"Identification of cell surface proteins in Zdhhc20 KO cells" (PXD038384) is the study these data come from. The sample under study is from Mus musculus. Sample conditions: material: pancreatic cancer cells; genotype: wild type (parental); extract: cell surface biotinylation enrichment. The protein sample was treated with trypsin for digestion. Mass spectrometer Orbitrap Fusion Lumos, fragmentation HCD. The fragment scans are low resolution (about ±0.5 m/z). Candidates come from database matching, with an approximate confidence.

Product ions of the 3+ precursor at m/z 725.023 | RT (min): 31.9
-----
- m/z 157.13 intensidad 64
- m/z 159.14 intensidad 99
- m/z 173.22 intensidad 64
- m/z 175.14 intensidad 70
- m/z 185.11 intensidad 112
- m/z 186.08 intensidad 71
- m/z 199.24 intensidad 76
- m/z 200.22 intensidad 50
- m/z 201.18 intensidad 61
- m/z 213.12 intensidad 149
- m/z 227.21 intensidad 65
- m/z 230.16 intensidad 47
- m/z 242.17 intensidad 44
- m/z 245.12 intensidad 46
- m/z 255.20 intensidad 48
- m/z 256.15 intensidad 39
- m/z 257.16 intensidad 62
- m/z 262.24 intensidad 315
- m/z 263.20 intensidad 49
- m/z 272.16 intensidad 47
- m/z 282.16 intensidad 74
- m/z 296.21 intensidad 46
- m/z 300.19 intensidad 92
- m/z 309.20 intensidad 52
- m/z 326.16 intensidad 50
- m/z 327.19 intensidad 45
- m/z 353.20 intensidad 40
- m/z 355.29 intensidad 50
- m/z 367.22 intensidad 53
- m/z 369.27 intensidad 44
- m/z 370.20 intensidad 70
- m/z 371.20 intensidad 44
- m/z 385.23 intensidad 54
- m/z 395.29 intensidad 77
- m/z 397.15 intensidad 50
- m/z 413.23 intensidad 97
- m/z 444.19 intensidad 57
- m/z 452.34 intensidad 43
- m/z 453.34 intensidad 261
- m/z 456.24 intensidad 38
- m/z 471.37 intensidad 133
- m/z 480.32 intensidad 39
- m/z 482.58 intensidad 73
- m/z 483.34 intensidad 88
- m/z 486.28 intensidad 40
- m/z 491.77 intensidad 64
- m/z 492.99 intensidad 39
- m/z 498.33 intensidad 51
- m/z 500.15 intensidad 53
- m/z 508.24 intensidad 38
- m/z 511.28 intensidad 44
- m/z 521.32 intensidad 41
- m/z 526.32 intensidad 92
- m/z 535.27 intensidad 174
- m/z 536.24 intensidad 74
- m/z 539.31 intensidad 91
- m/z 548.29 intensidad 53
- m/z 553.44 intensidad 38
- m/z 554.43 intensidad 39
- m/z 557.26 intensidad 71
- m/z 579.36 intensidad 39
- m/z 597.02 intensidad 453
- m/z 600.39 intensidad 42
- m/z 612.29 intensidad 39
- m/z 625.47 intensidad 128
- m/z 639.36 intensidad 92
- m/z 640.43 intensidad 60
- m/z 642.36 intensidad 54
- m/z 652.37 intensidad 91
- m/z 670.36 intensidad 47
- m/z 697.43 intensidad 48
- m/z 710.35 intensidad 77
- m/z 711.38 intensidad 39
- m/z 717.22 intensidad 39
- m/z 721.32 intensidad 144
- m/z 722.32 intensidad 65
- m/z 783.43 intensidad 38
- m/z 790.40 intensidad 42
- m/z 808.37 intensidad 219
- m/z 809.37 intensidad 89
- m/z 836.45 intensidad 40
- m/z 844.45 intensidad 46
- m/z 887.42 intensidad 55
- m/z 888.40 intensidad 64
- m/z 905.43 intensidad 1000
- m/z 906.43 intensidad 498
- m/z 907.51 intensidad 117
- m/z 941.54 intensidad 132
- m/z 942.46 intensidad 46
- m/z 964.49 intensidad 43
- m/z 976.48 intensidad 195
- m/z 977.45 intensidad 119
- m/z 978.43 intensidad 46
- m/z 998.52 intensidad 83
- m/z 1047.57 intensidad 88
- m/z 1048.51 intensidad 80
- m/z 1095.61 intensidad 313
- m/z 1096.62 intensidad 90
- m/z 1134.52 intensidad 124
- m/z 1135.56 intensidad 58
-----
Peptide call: GSPDSIILAGQSAAPSWGTDSR
Match confidence: secure
PTMs: none | Theoretical neutral mass: 2172.0447 Da | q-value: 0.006 | Measured neutral mass: 2172.047 Da | Residues whose order the peaks leave open: G1-P3, D4-S5, A9-Q11, G18-D20
Peaks accounted for:
y1-H2O	157.13
immonium W	159.14
y1	175.14
b3	242.17
y2-NH3	245.12
y2	262.24
b5	444.19
y8 2+	453.34
y5	535.27
y5 13C	536.24
b6-H2O	539.31
b6	557.26
b7-H2O	652.37
b7	670.36
y6	721.32
y6 13C	722.32
b8	783.43
y7-H2O	790.40
y7	808.37
y7 13C	809.37
b9-H2O	836.45
y8-H2O	887.42
y8-NH3	888.40
y8	905.43
y8 13C	906.43
y9	976.48
y9 13C	977.45
y10	1047.57
y11	1134.52
y11 13C	1135.56